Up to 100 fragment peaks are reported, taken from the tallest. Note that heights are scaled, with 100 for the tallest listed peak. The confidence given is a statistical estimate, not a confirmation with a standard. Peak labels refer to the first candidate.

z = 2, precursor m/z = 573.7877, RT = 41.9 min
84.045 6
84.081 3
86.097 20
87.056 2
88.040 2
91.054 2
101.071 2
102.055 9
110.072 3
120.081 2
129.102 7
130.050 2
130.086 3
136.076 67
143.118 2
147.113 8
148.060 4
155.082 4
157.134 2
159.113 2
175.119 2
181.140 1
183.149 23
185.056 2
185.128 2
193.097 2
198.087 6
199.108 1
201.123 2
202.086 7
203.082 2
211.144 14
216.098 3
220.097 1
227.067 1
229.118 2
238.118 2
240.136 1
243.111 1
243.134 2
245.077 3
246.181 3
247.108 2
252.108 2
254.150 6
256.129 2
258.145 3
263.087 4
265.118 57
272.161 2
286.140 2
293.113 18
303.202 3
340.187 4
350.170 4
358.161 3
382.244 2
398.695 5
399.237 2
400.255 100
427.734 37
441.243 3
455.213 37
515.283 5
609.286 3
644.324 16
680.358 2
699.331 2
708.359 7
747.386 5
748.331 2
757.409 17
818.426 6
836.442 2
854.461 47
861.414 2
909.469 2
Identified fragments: 147.113 is y1, 246.181 is y2, 303.202 is y3, 400.255 is y4, 515.283 is y5, 258.145 is y5^2+, 644.324 is y6, 757.409 is y7, 854.461 is y8, 427.734 is y8^2+, 293.113 is b2, 129.102 is y1-H2O, 130.086 is y1-NH3, 382.244 is y4-H2O, 265.118 is a2, 155.082 is int(PG), 183.149 is int(PL-CO), 211.144 is int(PL), 227.067 is int(ED-H2O), 243.134 is int(LE), 245.077 is int(ED), 254.150 is int(PGV), 340.187 is int(EPL), 358.161 is int(LED), 455.213 is int(PLED), 609.286 is int(PLEDPG), 84.045 is E-H2O immonium, 84.081 is K-NH3 immonium, 86.097 is L/I immonium, 88.040 is D immonium, 102.055 is E immonium, 136.076 is Y immonium
Peptide call: YEPLEDPGVK
Assignment confidence: 99%
Calculated monoisotopic mass: 1145.5605 Da
Bond coverage: 8 of 9
Protein's organism: Homo sapiens
Measured neutral mass: 1145.561 Da

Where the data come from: Sample species: Homo sapiens. The sample: strain: HCA2-hTert; material: primary fibroblasts; genotype: ATG7 knockout; treatment: heavy SILAC labeling (13C6 Arg, 13C6 Lys); time: 2 days of labeling; medium: SILAC MEM with 15% dialyzed FBS; setting: confluent quiescent culture. MS2 fragmentation method: HCD.